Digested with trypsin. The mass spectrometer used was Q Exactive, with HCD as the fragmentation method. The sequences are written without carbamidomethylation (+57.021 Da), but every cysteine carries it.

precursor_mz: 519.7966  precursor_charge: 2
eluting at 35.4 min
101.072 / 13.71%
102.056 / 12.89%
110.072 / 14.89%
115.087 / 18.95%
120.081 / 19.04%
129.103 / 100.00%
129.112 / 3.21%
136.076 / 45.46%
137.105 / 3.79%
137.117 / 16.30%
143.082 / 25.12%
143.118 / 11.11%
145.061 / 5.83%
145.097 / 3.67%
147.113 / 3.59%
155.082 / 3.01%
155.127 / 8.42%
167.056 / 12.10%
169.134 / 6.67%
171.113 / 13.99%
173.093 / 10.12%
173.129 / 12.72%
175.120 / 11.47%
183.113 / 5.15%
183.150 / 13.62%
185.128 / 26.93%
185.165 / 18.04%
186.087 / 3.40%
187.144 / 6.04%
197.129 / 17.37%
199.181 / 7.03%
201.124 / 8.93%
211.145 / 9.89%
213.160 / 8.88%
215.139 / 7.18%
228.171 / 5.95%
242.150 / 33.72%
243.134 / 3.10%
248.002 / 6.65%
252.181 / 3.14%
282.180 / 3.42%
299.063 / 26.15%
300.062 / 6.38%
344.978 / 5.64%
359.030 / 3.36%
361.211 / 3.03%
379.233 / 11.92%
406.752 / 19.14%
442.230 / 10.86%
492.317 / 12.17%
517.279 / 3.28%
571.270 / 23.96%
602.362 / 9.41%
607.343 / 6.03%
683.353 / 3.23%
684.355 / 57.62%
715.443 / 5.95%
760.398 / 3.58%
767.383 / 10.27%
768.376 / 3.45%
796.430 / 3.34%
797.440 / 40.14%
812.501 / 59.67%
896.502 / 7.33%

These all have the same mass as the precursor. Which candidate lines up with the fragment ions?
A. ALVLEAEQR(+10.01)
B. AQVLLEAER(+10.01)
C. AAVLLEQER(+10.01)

AAVLLEQER(+10.01) (C).

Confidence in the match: 99%
Peak assignments: y_1 at 185.128, y_3 at 442.230, y_4 at 571.270, y_5 at 684.355, y_6 at 797.440, y_7 at 896.502, b_2 at 143.082, b_3 at 242.150, a_2 at 115.087, immonium Q at 101.072, immonium E at 102.056